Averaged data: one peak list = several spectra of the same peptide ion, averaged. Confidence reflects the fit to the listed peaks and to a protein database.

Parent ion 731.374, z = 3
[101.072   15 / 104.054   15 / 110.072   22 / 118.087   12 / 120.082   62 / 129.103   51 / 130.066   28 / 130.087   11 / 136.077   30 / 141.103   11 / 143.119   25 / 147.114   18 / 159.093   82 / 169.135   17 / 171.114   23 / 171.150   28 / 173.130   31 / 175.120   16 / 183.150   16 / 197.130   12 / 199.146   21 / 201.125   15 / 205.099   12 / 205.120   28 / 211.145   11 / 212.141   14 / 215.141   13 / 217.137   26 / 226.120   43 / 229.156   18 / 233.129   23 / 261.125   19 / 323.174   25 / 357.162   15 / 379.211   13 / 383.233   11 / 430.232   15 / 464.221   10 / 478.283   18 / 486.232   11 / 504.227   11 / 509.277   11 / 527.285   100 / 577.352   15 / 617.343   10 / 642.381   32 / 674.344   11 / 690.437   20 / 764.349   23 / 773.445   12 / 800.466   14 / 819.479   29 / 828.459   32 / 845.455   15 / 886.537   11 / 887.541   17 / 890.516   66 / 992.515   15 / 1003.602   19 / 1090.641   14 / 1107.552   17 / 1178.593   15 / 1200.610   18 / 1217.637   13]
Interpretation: RLMLQWWADFLDANREK
Posterior probability: 0.99
Close rivals: none
Formula: C100H150N28O26S | Monoisotopic mass: 2191.0997 Da | Bond coverage: 9 of 16 | Stretches of unproven order: R1-M3, L4-Q5, L11-D12, A13-E16
Assigned peaks: 159.093 (W immonium); 120.082 (F immonium); 129.103 (y1-H2O); 828.459 (b6); 642.381 (b5); 1200.610 (b9); 147.114 (y1); 1107.552 (y9); 201.125 (b3^2+); 845.455 (y7); 1178.593 (y10); 104.054 (M immonium); 101.072 (Q immonium); 800.466 (a6); 130.087 (y1-NH3); 674.344 (b10^2+); 617.343 (y5)

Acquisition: Species of origin: Escherichia coli. Fragmentation method: HCD.